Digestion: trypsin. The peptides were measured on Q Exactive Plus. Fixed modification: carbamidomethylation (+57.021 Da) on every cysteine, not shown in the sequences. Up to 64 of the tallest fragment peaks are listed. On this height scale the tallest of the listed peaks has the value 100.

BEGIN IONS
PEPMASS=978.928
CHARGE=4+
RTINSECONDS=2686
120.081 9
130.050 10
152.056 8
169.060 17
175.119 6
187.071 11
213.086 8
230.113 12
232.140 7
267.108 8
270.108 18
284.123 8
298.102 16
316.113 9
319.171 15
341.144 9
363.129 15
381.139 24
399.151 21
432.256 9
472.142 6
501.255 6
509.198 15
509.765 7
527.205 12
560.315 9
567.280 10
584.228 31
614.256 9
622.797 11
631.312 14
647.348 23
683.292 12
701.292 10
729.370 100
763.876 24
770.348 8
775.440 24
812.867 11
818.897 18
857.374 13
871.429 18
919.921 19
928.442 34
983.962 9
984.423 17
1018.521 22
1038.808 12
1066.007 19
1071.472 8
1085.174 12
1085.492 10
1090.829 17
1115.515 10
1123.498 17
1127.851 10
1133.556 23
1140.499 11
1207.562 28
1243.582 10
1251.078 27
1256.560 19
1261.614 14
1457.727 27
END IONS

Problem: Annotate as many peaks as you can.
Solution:
y1: 175.119
y2: 232.140
y3: 319.171
y4: 432.256
y5: 560.315
y6: 647.348
y7: 775.440
y9: 1018.521
y9++: 509.765
y10: 1133.556
y10++: 567.280
y11: 1261.614
y11++: 631.312
y13: 1457.727
y13++: 729.370
y14++: 812.867
y22++: 1256.560
y28+++: 1071.472
y30+++: 1123.498
b2: 187.071
b3: 316.113
b13++: 701.292
y9-NH3++: 501.255
y11-NH3++: 622.797
y14-H3PO4++: 763.876
y16-H3PO4++: 871.429
y17-H3PO4++: 928.442
y19-H3PO4++: 1066.007
y22-H3PO4++: 1207.562
y23-H3PO4++: 1251.078
b2-H2O: 169.060
b3-H2O: 298.102
b4-H2O: 399.151
b5-H2O: 527.205
b6-H2O: 584.228
b7-H2O: 683.292
internal-TQ: 230.113
internal-EH: 267.108
internal-PAD: 284.123
Imm-F: 120.081

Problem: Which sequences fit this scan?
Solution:
- EGETQGVAFEHESPADFQNSQS(+79.97)PVQDQDKSQLSGR [98%]

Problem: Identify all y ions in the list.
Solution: y1, y2, y3, y4, y5, y6, y7, y9, y10, y11, y13, y14, y22, y28 and y30.

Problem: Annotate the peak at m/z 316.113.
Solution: Ion: b3. m/z: 316.113. Corresponds to the first 3 residues (EGE), charge 1+.